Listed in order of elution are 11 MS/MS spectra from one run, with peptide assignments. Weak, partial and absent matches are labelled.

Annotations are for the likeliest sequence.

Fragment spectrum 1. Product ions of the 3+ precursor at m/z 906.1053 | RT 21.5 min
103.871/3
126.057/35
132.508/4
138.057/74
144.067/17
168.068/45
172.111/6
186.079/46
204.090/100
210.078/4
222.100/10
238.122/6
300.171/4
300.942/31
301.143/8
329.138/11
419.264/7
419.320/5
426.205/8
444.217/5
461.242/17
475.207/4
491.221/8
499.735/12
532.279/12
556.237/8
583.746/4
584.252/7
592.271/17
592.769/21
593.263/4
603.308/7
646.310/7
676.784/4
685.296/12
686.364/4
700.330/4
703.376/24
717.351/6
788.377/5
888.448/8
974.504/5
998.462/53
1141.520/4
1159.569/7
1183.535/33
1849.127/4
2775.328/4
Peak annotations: no assignments
Possible identities: unassigned

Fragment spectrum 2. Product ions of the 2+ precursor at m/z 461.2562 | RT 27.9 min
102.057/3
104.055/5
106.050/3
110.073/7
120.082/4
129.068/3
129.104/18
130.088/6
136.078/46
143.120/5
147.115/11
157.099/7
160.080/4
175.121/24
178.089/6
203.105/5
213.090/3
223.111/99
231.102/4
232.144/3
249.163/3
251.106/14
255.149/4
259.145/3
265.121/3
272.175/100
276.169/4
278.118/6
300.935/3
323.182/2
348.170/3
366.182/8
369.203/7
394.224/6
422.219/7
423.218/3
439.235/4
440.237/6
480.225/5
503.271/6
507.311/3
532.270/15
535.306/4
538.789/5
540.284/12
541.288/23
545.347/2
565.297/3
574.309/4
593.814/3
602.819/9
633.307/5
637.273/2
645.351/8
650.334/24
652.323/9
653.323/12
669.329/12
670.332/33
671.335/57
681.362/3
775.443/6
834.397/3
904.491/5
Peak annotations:
- immonium H, 110.073
- a2, 143.120
- y1, 175.121
- y2-NH3, 255.149
- y2, 272.175
- HID internal, 366.182
- a4, 394.224
- b4, 422.219
- NHID internal, 480.225
- a5, 507.311
- b5, 535.306
- b6-NH3, 633.307
- b6, 650.334
Possible identities:
1) GLNHIDPR - 60%
Likely also present: GGYLYHGR (2+), giving y2 232.144, b3 278.118, y3 369.203, y4 532.270, y5 645.351

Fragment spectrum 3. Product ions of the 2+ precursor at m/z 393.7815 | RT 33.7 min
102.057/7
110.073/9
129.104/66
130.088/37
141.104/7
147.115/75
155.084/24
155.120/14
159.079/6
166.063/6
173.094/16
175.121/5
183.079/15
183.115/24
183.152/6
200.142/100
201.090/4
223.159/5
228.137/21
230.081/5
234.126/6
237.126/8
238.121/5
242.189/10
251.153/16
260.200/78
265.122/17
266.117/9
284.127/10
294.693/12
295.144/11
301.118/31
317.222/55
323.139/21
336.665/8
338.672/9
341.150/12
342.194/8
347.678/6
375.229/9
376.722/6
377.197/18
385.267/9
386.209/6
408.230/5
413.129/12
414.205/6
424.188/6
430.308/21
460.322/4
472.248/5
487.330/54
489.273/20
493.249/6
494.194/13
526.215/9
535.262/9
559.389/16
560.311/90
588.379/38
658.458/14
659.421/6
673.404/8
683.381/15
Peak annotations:
- y1-NH3, 130.088
- y1, 147.115
- y2, 260.200
- precursor-NH3 2+, 385.267
- y5, 559.389
- y6, 658.458
Possible identities:
1) KVVSLLK - 55%

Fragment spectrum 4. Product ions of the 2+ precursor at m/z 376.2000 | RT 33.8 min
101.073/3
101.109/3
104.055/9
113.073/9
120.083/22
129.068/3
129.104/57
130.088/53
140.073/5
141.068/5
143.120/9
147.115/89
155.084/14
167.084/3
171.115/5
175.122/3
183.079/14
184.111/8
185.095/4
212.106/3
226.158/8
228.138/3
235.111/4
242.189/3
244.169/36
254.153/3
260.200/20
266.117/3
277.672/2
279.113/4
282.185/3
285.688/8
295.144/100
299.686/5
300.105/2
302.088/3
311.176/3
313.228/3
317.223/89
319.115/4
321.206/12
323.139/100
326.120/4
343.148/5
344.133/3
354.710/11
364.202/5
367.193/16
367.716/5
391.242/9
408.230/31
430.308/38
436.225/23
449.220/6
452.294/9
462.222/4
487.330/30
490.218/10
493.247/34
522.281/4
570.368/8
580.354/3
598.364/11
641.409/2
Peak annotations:
- a2, 101.073
- immonium M, 104.055
- b2, 129.068
- y1-NH3, 130.088
- y1, 147.115
- b3-H2O, 212.106
- b4-H2O, 343.148
- precursor-H2O 2+, 367.193
- y3, 391.242
- y4, 522.281
Possible identities:
1) AGTMIMK - 45%

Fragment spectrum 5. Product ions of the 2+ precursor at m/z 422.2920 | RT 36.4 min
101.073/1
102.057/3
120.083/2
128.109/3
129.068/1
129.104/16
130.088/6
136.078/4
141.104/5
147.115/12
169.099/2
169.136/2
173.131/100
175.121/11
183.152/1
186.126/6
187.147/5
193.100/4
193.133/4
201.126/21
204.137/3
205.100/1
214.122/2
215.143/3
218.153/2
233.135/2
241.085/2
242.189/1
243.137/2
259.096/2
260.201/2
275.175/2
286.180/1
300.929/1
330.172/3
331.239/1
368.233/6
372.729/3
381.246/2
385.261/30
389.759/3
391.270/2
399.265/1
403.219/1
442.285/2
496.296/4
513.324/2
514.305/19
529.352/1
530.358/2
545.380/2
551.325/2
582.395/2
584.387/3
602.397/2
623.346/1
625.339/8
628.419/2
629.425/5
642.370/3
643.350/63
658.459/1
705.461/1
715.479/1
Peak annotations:
- y1-H2O, 129.104
- y1-NH3, 130.088
- y1, 147.115
- y2-H2O, 186.126
- y2, 204.137
- b2, 242.189
- y6-H2O, 584.387
- y6, 602.397
- y7, 715.479
Possible identities:
1) KITIAIGK - 65%
Likely also present: SLEEPLR (2+), giving y1 175.121, b2 201.126, b3 330.172, y3 385.261, y4 514.305, y5 643.350

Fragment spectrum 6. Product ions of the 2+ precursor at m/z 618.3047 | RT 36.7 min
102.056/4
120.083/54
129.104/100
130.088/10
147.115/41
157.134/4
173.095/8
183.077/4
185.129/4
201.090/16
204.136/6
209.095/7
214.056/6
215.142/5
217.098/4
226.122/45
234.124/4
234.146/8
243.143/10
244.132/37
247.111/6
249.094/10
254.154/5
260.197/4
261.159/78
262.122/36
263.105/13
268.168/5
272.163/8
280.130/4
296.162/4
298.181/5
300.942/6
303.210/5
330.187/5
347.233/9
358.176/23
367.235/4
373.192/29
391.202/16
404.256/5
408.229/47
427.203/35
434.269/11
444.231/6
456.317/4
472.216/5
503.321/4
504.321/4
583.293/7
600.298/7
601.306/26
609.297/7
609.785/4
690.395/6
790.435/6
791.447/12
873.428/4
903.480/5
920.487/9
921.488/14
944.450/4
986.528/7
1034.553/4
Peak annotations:
- immonium E, 102.056
- y1-NH3, 130.088
- y1, 147.115
- y2, 260.197
- y4, 456.317
- precursor-H2O 2+, 609.297
- precursor-NH3 2+, 609.785
- y8, 944.450
Possible identities:
1) QYDEDEPVLK - 35%

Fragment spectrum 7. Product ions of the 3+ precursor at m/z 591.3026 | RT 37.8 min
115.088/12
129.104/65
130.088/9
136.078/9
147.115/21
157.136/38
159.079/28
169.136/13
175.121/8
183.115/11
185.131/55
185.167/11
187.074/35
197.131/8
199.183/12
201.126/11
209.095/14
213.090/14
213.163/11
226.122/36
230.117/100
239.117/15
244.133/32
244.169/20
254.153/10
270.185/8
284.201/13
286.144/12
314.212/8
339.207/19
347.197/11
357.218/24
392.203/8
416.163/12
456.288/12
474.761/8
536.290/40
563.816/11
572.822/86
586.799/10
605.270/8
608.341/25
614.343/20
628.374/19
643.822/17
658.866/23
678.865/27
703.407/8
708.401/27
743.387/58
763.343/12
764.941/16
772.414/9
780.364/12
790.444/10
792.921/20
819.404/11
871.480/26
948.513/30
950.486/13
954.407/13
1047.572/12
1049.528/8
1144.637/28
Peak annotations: no assignments
Possible identities: not identified

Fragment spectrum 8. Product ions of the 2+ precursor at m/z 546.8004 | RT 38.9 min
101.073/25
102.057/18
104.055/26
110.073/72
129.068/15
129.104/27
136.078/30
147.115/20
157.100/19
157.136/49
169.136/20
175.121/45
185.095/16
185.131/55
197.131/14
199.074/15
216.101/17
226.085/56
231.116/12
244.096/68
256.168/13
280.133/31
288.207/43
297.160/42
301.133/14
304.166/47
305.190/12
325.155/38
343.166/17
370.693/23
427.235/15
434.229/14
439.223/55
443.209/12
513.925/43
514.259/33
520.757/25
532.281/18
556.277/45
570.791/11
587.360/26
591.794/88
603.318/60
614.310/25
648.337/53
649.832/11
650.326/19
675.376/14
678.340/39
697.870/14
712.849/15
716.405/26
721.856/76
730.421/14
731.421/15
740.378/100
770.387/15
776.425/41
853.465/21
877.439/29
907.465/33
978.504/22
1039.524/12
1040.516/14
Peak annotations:
- immonium Q, 101.073
- immonium E, 102.057
- immonium M, 104.055
- y1-H2O, 129.104
- y1, 147.115
- a2, 157.136
- b2, 185.131
- y4, 434.229
- y6, 675.376
- b7-NH3, 770.387
- y7, 776.425
- y8, 907.465
- y9, 978.504
Possible identities:
1) LAMTQIEGTK via the M+1 peak - 90%
Likely also present: ENVLAAYHHAVEER (3+), giving y1 175.121, b2 244.096, y2 304.166, b3 343.166, y4 532.281, y5 603.318, y6 740.378, y7 877.439

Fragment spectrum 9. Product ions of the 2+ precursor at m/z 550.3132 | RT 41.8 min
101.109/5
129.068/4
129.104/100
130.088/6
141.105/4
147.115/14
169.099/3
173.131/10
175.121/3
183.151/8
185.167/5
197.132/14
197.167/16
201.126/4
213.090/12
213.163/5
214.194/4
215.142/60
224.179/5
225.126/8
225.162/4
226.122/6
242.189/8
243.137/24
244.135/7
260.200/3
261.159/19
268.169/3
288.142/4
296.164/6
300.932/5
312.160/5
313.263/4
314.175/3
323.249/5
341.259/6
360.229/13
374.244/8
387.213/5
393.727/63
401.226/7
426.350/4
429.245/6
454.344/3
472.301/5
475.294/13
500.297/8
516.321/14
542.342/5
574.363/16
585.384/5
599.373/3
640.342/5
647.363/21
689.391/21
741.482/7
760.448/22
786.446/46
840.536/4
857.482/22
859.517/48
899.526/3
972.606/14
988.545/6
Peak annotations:
- immonium K, 101.109
- y1-H2O, 129.104
- y1-NH3, 130.088
- y1, 147.115
- a2, 215.142
- b2-H2O, 225.126
- b2, 243.137
- y2, 260.200
- b3-H2O, 296.164
- PDV internal, 312.160
- b3, 314.175
- y3, 374.244
- y7 2+, 393.727
- y8 2+, 429.245
- y4, 475.294
- y5, 574.363
- PDVTNL internal, 640.342
- y6, 689.391
- y7, 786.446
- y8, 857.482
Possible identities:
1) EIAPDVTNLK - 99%
Likely also present: KIVIMGVVNK (2+), giving b2 242.189, y2 261.159, b3 341.259, y3 360.229, b4 454.344, y5 516.321, b5 585.384, y6 647.363, b7 741.482, y7 760.448, y8 859.517, y9 972.606

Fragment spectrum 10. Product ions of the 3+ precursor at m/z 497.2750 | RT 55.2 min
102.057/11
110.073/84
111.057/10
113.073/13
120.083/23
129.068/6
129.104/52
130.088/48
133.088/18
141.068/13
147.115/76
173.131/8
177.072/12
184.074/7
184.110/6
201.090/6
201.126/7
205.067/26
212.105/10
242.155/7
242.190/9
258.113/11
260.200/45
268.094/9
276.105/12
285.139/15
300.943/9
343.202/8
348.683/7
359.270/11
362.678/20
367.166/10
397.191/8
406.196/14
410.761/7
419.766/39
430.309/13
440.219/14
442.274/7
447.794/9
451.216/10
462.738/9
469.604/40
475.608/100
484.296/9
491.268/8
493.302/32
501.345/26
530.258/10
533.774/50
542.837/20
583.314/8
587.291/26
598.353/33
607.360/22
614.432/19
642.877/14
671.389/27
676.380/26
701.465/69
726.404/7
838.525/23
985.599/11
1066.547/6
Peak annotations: no assignments
Possible identities: unassigned

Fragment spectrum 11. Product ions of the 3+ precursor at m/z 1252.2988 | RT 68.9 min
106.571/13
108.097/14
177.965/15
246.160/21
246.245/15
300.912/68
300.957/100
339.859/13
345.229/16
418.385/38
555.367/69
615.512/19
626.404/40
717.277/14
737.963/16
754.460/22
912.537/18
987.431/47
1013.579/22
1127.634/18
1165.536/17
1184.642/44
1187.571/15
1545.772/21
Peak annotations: no assignments
Possible identities: none found

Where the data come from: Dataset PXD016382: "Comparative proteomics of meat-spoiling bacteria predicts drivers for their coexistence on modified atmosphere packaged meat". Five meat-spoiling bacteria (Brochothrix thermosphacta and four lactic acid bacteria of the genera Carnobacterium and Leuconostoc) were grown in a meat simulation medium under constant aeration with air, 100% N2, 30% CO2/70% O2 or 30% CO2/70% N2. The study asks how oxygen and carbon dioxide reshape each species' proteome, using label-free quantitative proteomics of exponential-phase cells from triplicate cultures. Conditions of this sample: material: bacterial cells; medium: meat simulation medium; time: exponential growth phase. Proteins were proteolysed with trypsin. Spectra were recorded on Q Exactive HF-X using HCD fragmentation.